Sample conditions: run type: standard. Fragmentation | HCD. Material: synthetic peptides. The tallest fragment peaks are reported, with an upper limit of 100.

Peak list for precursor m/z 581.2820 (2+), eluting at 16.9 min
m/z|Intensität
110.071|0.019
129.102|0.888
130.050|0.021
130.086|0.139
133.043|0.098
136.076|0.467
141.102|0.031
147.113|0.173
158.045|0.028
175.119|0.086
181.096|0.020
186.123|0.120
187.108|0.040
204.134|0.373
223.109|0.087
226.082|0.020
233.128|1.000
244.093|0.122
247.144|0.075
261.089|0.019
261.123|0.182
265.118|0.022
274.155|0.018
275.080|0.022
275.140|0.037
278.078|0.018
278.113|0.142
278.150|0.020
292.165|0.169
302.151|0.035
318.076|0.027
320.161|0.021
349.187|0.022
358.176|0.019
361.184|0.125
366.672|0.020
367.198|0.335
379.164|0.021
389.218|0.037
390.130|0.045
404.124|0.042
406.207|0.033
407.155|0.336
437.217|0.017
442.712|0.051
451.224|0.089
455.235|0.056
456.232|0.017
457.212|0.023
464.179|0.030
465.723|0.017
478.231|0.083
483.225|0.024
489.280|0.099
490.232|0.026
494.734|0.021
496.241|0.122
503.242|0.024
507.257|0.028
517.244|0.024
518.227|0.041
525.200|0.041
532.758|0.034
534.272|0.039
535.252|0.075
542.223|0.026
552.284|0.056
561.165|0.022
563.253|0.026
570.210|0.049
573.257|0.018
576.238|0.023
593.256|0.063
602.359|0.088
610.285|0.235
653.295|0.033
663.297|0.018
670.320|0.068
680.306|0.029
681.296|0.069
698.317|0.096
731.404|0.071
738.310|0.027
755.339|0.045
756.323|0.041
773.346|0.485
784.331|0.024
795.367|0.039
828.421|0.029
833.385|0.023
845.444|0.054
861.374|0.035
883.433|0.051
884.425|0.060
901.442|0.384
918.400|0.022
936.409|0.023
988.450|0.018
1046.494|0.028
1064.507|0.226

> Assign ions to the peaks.
y1 +K (147.113), y2 +G (204.134), y3 +Y (367.198), y4 +E (496.241), y5 +N (610.285), y6 +Y (773.346), y7 +K (901.442), y7^2 (451.224), y8 +Y (1064.507), y8^2 (532.758), b2 +PY (261.123), b3 +K (389.218), b4 +Y (552.284), b6 +NE (795.367), y1-18 (129.102), y1-17 (130.086), y2-18 (186.123), y2-17 (187.108), y3-18 (349.187), y4-18 (478.231), y5-17 (593.256), y6-18 (755.339), y6-17 (756.323), y7-18 (883.433), y7-17^2 (442.712), y8-18 (1046.494), b4-18 (534.272), b4-17 (535.252), a2 (233.128), NE-18 internal (226.082), NE internal (244.093), YN internal (278.113), YK internal (292.165), KYN internal (406.207), YNE internal (407.155), NEYG internal (464.179), immonium Y (136.076)

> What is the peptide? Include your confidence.
PYKYNEYGK - 99%

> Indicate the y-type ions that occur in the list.
y1, y2, y3, y4, y5, y6, y7 and y8.

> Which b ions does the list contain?
b2, b3, b4 and b6.

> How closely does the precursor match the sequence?
With a calculated m/z of 581.2824, the error comes to -0.7 ppm.

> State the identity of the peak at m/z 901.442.
The peak at m/z 901.442 is y7: the last 7 residues (KYNEYGK), charge 1+.